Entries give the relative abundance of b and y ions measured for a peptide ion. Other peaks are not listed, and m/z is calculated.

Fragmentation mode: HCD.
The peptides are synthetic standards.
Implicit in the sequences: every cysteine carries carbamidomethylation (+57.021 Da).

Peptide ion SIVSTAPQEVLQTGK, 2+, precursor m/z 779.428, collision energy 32
[1357.732,60] (y13),[1258.664,210] (y12),[1171.632,110] (y11),[1070.584,210] (y10),[999.547,999] (y9),[902.494,40] (y8),[774.436,70] (y7),[645.393,80] (y6),
[559.309,10] (b6),[546.325,170] (y5),[535.796,40] (y10^2+),[500.277,230] (y9^2+),[433.241,100] (y4),[387.224,30] (b4),[305.182,100] (y3),[300.192,160] (b3),
[204.134,50] (y2),[201.123,440] (b2),[147.113,10] (y1)

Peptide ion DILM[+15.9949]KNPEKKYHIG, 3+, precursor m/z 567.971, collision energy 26
[757.395,214] (b12^2+),[745.436,71] (y6),[737.398,999] (y12^2+),[731.376,71] (b6),[680.856,428] (y11^2+),[617.333,71] (b5),[607.334,214] (b10^2+),[543.287,714] (b9^2+),
[489.238,71] (b4),[486.269,143] (y8^2+),[373.221,71] (y6^2+),[342.202,71] (b3),[229.118,357] (b2),[189.123,143] (y2)

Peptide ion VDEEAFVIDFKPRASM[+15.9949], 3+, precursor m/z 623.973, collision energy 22
[1080.551,40] (y9),[967.467,20] (y8),[885.922,879] (y15^2+),[852.440,40] (y7),[828.409,999] (y14^2+),[763.887,380] (y13^2+),[705.371,20] (y6),[699.366,500] (y12^2+),
[691.293,20] (b6),[663.847,320] (y11^2+),[590.313,150] (y10^2+),[577.276,70] (y5),[544.225,20] (b5),[540.779,100] (y9^2+),[484.237,30] (y8^2+),[473.188,50] (b4),
[426.723,50] (y7^2+),[344.145,80] (b3),[215.103,390] (b2),[166.053,130] (y1)

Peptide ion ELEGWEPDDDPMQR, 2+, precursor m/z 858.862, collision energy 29
[1474.590,40] (y12),[1345.548,140] (y11),[1288.526,60] (y10),[1102.447,310] (y9),[973.404,999] (y8),[956.400,10] (b8),[876.352,30] (y7),[761.325,60] (y6),
[744.320,70] (b6),[646.298,90] (y5),[615.277,60] (b5),[531.271,470] (y4),[487.206,80] (y8^2+),[429.198,30] (b4),[372.177,30] (b3),[303.178,10] (y2),
[243.134,90] (b2),[175.119,40] (y1)

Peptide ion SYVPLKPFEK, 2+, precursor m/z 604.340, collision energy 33
[957.577,100] (y8),[858.508,979] (y7),[761.456,110] (y6),[648.372,230] (y5),[520.277,919] (y4),[479.292,100] (y8^2+),[429.758,559] (y7^2+),[423.224,50] (y3),
[350.171,70] (b3),[276.155,100] (y2),[251.103,999] (b2),[147.113,70] (y1)